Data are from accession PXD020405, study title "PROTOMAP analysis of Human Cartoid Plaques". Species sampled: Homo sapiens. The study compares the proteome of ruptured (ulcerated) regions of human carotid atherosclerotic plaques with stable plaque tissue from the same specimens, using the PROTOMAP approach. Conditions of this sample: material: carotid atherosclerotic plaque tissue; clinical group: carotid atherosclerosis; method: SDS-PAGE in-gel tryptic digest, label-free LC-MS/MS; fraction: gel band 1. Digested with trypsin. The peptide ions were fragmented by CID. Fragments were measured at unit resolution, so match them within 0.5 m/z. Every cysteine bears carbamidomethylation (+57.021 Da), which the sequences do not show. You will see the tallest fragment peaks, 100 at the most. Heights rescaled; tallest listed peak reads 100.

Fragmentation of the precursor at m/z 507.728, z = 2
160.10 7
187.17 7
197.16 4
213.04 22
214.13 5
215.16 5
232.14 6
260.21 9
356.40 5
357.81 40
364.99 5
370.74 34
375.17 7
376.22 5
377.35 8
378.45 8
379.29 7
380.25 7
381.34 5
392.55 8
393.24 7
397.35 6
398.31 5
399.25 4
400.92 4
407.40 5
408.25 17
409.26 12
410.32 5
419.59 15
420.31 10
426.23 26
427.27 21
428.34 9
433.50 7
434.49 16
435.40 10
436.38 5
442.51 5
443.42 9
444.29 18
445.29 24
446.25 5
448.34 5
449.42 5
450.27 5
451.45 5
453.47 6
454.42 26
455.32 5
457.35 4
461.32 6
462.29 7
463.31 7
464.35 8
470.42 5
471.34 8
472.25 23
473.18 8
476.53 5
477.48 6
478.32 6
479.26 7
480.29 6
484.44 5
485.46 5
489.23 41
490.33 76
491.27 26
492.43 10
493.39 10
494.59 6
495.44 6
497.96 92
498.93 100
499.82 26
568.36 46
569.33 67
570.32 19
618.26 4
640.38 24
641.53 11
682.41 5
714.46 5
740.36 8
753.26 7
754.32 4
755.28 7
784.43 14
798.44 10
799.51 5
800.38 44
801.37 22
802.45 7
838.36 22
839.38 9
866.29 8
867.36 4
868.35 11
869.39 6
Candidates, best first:
1) (fo)-WCNEHLK 0.90
Cleavages seen: 6 of 6 | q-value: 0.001 | Observed mass: 1013.441 Da
Peak labels:
187.17  a1
260.21  y2
375.17  b2
380.25  y3-17
397.35  y3
472.25  b3-17
473.18  b3-17 isotope
489.23  b3
498.93  parent-18^2
618.26  b4
640.38  y5
641.53  y5 isotope
755.28  b5
800.38  y6
801.37  y6 isotope
868.35  b6
869.39  b6 isotope